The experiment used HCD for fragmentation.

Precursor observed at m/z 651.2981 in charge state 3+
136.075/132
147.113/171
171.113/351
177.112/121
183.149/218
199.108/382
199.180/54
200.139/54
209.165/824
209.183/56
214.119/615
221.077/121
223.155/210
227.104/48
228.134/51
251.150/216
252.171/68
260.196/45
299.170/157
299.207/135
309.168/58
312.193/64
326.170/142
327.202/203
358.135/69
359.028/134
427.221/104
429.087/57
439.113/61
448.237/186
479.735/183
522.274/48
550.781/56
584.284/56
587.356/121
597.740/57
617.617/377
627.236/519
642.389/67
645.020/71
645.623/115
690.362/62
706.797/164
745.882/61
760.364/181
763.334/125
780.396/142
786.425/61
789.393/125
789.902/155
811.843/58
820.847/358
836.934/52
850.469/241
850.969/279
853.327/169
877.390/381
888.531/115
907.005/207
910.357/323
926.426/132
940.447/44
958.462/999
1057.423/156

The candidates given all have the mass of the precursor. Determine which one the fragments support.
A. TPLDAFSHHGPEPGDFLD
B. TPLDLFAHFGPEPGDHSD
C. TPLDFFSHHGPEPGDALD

B (TPLDLFAHFGPEPGDHSD).

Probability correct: 99%
Identified fragments: y2 (221.08), y3 (358.14), y6 (627.24), y8 (853.33), y9 (910.36), y10 (1057.42), y11++ (597.74), y13++ (706.80), y14++ (763.33), y15++ (820.85), y16++ (877.39), y17+++ (617.62), b2 (199.11), b3 (312.19), b4 (427.22), b8++ (448.24), y15-H2O++ (811.84), a2 (171.11), precursor-NH3+++ (645.62), int. PLD (326.17)